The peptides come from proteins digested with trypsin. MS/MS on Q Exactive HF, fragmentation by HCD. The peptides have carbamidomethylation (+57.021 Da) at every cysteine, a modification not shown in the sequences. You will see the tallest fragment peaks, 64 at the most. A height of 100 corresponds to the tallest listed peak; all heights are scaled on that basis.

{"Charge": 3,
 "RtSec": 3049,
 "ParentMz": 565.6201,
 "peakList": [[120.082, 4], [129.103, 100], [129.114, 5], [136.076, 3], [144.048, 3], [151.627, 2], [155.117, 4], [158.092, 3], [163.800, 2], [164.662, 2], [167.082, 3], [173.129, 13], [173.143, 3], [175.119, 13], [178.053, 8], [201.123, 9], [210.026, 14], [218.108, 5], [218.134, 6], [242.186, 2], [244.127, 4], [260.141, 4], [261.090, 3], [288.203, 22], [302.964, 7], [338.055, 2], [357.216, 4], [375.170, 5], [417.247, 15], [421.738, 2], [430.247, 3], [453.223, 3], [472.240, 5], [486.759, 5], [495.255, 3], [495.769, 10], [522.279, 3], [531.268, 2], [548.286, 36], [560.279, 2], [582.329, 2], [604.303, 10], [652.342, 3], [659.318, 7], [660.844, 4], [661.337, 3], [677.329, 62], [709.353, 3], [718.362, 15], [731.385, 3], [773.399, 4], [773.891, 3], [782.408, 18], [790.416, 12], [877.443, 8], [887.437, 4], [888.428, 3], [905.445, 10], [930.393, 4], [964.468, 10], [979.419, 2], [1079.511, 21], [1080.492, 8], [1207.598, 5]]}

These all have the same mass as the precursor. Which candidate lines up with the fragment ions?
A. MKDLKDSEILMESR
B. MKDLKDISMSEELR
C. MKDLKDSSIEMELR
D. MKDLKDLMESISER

Option C, MKDLKDSSIEMELR.

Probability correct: 99%
Interpreted peaks: y1 (175.12) | y2 (288.20) | y3 (417.25) | y4 (548.29) | y5 (677.33) | y6 (790.42) | y7 (877.44) | y8 (964.47) | y9 (1079.51) | y10 (1207.60) | y10++ (604.30) | y11++ (660.84) | y12++ (718.36) | y13++ (782.41) | b2 (260.14) | b3 (375.17) | b6 (731.39) | b8 (905.45) | b8++ (453.22) | y1-NH3 (158.09) | y4-NH3 (531.27) | y5-H2O (659.32) | y6-NH3 (773.40) | y11-NH3++ (652.34) | y12-H2O++ (709.35) | y13-NH3++ (773.89) | b8-H2O (887.44) | int(SI-CO) (173.13) | int(SI) (201.12) | int(LK) (242.19) | int(EM) (261.09) | int(KDL) (357.22) | int(DLKD) (472.24) | imm R (129.11)